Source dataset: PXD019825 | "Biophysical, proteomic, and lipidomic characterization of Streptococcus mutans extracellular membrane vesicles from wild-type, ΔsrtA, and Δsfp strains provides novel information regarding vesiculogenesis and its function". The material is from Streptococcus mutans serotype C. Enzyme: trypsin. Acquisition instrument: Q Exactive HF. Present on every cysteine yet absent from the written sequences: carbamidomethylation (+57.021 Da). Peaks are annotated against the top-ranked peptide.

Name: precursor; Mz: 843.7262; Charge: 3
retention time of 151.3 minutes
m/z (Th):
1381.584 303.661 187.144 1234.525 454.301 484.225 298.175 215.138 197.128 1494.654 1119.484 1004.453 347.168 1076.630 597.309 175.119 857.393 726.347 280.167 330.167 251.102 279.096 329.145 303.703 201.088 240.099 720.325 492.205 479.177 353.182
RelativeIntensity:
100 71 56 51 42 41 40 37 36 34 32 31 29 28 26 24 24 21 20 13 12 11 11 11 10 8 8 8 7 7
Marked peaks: y1 = 175.119, y3 = 347.168, y4 = 484.225, y5 = 597.309, y6 = 726.347, y7 = 857.393, y8 = 1004.453, y9 = 1119.484, y10 = 1234.525, y11 = 1381.584, y12 = 1494.654, b2 = 215.138, b2-H2O = 197.128, b3-H2O = 298.175, a2 = 187.144, internal AE = 201.088, internal DY-CO = 251.102, internal DY = 279.096, internal AEQ = 329.145, internal TLD = 330.167, internal DYAE = 479.177, internal YAEQ = 492.205
Best candidate: LTTLDYAEQIFDDFMELHGDR (secure, 99%)
Modifications: none; Calculated mass: 2528.1530 Da; Precursor mass error: +1.5 ppm; Cleavages seen: 12 of 20; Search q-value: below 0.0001; Organism: Streptococcus mutans; Neutral mass: 2528.157 Da; Stretches of unproven order: L1-T2, T3-Q9, G19-D20